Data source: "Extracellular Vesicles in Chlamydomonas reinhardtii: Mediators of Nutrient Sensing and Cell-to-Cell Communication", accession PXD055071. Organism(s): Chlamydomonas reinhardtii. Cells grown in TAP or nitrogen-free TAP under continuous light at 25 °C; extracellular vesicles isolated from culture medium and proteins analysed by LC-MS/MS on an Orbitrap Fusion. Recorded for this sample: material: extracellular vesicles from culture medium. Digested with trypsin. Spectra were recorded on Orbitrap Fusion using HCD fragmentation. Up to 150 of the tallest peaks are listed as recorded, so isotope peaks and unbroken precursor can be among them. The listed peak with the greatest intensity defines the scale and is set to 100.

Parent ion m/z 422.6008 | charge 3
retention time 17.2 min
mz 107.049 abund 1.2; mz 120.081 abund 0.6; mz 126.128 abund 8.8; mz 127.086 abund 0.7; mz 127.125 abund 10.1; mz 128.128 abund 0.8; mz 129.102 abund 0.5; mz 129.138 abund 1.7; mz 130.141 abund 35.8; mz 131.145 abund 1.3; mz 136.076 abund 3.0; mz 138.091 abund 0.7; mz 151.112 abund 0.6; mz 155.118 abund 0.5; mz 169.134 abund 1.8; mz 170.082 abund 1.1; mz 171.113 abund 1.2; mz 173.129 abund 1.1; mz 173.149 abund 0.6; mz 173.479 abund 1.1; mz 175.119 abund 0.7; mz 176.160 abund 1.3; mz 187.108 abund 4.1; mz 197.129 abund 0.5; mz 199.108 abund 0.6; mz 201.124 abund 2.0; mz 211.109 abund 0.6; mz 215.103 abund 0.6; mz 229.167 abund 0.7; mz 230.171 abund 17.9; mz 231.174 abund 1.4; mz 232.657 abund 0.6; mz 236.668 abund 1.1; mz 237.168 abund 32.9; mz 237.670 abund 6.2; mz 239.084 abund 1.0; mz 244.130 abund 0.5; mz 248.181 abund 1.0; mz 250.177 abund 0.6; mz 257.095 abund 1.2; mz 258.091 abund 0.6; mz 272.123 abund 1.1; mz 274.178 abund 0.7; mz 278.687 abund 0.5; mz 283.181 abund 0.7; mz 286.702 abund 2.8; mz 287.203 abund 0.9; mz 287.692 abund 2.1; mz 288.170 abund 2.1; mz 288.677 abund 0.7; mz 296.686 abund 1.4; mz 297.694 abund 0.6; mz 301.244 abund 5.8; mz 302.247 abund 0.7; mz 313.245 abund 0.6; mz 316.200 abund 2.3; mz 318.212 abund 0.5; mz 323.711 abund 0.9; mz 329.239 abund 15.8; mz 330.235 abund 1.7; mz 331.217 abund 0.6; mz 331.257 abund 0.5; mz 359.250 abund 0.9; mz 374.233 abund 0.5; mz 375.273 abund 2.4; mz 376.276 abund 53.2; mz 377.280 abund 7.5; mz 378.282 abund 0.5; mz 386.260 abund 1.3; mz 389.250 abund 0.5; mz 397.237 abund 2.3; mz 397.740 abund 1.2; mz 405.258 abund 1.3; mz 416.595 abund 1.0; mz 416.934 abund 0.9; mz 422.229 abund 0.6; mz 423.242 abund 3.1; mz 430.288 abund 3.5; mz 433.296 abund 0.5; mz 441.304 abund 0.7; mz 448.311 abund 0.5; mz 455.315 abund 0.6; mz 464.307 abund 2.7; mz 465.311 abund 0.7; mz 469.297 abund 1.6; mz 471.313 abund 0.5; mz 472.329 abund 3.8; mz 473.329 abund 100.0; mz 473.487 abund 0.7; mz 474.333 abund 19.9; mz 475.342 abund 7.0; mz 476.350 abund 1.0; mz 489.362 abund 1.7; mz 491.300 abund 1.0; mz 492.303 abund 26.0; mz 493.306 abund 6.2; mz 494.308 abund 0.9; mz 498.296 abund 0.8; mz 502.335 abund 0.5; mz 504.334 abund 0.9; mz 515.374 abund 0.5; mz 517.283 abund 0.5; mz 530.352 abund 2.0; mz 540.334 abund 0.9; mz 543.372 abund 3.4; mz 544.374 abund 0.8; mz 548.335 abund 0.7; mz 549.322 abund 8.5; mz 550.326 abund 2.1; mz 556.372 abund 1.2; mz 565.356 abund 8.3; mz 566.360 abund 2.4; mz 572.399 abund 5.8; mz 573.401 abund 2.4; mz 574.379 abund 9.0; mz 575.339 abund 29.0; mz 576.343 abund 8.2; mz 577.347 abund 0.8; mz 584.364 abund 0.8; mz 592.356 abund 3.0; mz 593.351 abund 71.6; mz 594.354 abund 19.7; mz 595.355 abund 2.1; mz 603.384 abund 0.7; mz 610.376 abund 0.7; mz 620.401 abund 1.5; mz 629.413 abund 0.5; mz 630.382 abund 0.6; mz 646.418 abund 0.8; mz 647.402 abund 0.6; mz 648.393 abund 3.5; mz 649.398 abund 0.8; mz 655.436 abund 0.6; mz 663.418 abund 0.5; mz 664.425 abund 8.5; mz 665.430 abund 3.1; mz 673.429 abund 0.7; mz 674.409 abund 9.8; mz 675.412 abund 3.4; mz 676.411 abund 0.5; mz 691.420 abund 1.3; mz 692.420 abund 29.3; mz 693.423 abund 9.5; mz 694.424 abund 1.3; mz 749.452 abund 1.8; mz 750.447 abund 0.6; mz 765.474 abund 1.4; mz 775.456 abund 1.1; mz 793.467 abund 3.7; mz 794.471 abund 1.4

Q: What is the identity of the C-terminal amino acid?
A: Lysine [K].

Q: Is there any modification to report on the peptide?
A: Yes, the peptide has a TMT 6/10/11-plex tag on the N-terminus and a TMT 6/10/11-plex tag on K7.

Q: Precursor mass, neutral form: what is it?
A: 1264.781 Da, calculated as (m/z − 1.00728) × 3.

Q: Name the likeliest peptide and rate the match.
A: [TMT6plex]-VYTVTPK[TMT6plex] 98%

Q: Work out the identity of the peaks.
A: 473.329 y2+, 593.351 b3+, 376.276 y1+, 130.141 reporter, 237.168 y2++, 692.420 b4+, 575.339 b3-H2O+, 492.303 b2+, 474.333 y2+ isotope, 594.354 b3+ isotope, 230.171 tag ion, 329.239 b1+, 127.125 reporter, 674.409 b4-H2O+, 693.423 b4+ isotope, 574.379 y3+, 126.128 reporter, 664.425 a4+, 565.356 a3+, 576.343 b3-H2O+ isotope, 377.280 y1+ isotope, 493.306 b2+ isotope, 237.670 y2++ isotope, 301.244 a1+, 793.467 b5+, 675.412 b4-H2O+ isotope, 665.430 a4+ isotope, 136.076 Y immonium, 464.307 a2+, 566.360 a3+ isotope, 287.692 y3++, 595.355 b3+ 2nd isotope, 201.124 TV internal, 129.138 reporter, 794.471 b5+ isotope, 765.474 a5+, 231.174 tag ion isotope, 694.424 b4+ 2nd isotope, 131.145 reporter, 556.372 y3-H2O+, 171.113 TP-CO internal, 775.456 b5-H2O+, 173.129 TV-CO internal, 416.595 parent-H2O+++, 359.250 y1-NH3+, 494.308 b2+ 2nd isotope, 577.347 b3-H2O+ 2nd isotope, 128.128 reporter, 302.247 a1+ isotope, 465.311 a2+ isotope, 655.436 y4-H2O+, 199.108 TP internal, 378.282 y1+ 2nd isotope, 278.687 y3-H2O++, 676.411 b4-H2O+ 2nd isotope

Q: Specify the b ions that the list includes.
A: b1, b2, b3, b4 and b5.